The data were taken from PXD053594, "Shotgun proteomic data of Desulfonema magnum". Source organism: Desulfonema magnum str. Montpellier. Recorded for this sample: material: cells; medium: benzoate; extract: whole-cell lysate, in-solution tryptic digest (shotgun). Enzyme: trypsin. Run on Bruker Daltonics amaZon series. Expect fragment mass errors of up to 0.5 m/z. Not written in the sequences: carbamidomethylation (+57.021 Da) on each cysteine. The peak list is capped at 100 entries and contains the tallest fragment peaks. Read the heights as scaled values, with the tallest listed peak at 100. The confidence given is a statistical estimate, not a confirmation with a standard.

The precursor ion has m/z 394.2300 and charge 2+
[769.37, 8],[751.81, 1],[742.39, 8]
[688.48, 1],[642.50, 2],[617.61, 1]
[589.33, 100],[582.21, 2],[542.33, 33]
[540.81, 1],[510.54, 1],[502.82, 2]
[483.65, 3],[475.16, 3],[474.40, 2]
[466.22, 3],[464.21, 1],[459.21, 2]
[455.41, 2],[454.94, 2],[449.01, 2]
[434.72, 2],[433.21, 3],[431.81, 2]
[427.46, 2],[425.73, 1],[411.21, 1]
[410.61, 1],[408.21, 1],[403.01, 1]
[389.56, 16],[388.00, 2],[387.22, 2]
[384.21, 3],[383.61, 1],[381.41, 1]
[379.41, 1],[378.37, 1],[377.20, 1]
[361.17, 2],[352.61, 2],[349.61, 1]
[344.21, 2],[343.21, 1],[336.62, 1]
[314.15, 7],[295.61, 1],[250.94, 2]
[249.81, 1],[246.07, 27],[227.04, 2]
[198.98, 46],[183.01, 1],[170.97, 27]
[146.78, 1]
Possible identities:
#1 VVDLDVK: 0.99
Monoisotopic mass: 786.4487 Da; Precursor error: -4.2 ppm; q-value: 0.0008; Taxon: Desulfonema magnum; Precursor neutral mass: 786.445 Da
Fragment matches: 246.07: y2 +VK; 474.40: y4 +LD; 589.33: y5 +D; 198.98: b2 +VV; 314.15: b3 +D; 427.46: b4 +L; 542.33: b5 +D; 170.97: a2